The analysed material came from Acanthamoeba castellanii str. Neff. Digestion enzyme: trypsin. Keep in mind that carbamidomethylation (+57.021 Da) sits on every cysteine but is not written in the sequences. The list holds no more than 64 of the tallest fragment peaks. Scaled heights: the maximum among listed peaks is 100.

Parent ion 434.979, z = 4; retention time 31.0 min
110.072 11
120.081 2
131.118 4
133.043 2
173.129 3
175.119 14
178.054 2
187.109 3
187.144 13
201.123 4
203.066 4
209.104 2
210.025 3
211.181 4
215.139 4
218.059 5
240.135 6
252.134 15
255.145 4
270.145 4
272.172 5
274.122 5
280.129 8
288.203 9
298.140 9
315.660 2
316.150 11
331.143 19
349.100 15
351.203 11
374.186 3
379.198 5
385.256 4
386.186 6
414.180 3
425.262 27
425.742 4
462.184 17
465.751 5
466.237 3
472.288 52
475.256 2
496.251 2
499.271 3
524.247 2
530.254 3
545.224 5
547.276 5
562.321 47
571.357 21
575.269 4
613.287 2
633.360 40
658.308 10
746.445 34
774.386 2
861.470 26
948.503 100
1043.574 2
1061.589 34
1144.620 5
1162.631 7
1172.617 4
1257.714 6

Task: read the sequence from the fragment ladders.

The 4+ precursor at m/z 434.979 corresponds to a neutral mass of 1735.887 Da.

Stepping through the y ions from the C-terminus, beginning from water plus a proton (19.018):
y1 175.119: +156.101 = R
y2 288.203: +113.084 = L/I
y3 425.262: +137.059 = H
y4 562.321: +137.059 = H
y5 633.360: +71.039 = A
y6 746.445: +113.085 = L/I
y7 861.470: +115.025 = D
y8 948.503: +87.033 = S
y9 1061.589: +113.086 = L/I
y10 1162.631: +101.042 = T
MH+ - last y ion: 574.26 = a gap of unknown composition

The b series is read from the N-terminus and starts from a proton (1.007):
b2 274.122: +273.115 = a gap (could be C(+57.02) + L/I, or S + W, in either order)
b3 331.143: +57.021 = G
b4 462.184: +131.041 = M
b5 575.269: +113.085 = L/I

Sequence with mass gaps: [273.115]GMLTLSDLAHHLR. L is written for L/I.

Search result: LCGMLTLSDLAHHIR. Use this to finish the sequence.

LC[+57.0215] weighs 273.115, for the gap of 273.115.
Whole peptide: calculated 1735.886 Da, measured 1735.887.

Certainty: confident
Ions assigned: imm H 110.072; imm C(cam) 133.043; int LS-CO 173.129; y1 175.119; int LT-CO 187.144; int LS 201.123; int SD 203.066; int AH 209.104; int LT 215.139; int CG 218.059; b2 274.122; y2 288.203; int LSD-H2O 298.140; int LSD 316.150; b3 331.143; int CGM 349.100; y3 425.262; b4 462.184; y8-H2O++ 465.751; y8-NH3++ 466.237; a5 547.276; y4 562.321; b5 575.269; y5 633.360; b6-H2O 658.308; y6 746.445; y7 861.470; y8 948.503; y9-H2O 1043.574; y9 1061.589; y10-H2O 1144.620; y10 1162.631; y11-H2O 1257.714